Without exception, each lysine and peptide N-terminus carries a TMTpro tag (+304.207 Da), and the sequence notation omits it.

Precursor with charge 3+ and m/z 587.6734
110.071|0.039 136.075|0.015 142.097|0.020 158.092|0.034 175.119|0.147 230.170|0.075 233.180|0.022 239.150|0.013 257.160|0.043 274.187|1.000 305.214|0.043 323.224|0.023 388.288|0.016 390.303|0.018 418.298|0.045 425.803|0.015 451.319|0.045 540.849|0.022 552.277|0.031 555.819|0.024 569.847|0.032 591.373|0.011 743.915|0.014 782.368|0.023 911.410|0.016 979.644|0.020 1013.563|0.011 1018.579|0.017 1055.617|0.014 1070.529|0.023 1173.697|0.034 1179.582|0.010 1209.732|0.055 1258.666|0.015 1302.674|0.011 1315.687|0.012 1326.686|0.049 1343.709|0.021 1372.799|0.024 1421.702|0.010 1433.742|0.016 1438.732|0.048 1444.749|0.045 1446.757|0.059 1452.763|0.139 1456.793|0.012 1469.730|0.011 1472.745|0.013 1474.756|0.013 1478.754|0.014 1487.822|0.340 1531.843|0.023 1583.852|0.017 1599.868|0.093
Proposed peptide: LKETEYDVR
Estimated confidence: 0.99
Alternatives: n/a
Mods: only the fixed ones
Chemical formula: C66[13C]14H131N15[15N]4O24
Calculated mass: 1759.9965 Da
Mass error: +1.0 ppm
Share of listed intensity explained: 66%
Protein match: Arginase-1 (Arg1, Q61176)
Species: Mus musculus
Neutral mass: 1759.998 Da
Order not fixed by the main ion series: none
Assigned peaks:
136.075 Y immonium
158.092 y(1)-17
175.119 y(1)
257.160 y(2)-17
274.187 y(2)
305.214 cleaved tag
390.303 a(1)
418.298 b(1)
425.803 b(2)(2+)
540.849 b(4)(2+)
552.277 y(4)
782.368 y(6)
911.410 y(7)
979.644 b(3)
1209.732 b(5)
1326.686 y(8)-17
1343.709 y(8)
1372.799 b(6)
1487.822 b(7)

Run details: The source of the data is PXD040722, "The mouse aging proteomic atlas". Sample: Mus musculus. The sample was digested using trypsin. Spectra from Orbitrap Fusion Lumos.